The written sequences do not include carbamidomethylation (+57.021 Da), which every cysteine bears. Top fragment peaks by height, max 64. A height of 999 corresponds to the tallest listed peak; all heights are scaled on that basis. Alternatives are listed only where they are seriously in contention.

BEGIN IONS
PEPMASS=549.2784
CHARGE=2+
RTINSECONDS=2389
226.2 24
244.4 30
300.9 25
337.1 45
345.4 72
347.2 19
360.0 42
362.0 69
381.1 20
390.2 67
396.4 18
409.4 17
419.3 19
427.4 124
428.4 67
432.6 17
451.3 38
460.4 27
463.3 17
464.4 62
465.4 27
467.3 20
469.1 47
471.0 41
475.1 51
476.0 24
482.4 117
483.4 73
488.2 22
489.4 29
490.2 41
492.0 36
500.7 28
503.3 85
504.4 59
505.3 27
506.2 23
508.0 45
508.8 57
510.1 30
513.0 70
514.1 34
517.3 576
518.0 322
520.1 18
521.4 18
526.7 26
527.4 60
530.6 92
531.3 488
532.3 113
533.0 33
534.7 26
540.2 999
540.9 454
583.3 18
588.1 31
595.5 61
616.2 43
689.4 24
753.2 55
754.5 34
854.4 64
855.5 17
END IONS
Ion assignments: 226.2 (b2-NH3) | 244.4 (y2) | 345.4 (y3) | 390.2 (b3) | 464.4 (y4-H2O) | 482.4 (y4) | 503.3 (b4) | 540.2 (precursor-H2O²⁺) | 595.5 (y5)
Interpretation: [-17.0265]-QMM[+15.9949]LIHTPK (confidence 98%)
Formula: C48H80N12O13S2; Calculated monoisotopic mass: 1096.5409 Da; Precursor error: +1.2 ppm; Share of listed intensity explained: 28%; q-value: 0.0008; Neutral mass: 1096.542 Da

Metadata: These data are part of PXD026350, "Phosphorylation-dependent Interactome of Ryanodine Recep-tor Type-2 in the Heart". Species: Mus musculus. Conditions of this sample: material: heart ventricle lysate; treatment: anti-RyR2 antibody. Peptides were generated by digestion with trypsin. For these measurements the instrument was LTQ Orbitrap Discovery and fragmentation was done by CID. Fragment masses are of low resolution, good to about 0.5 m/z.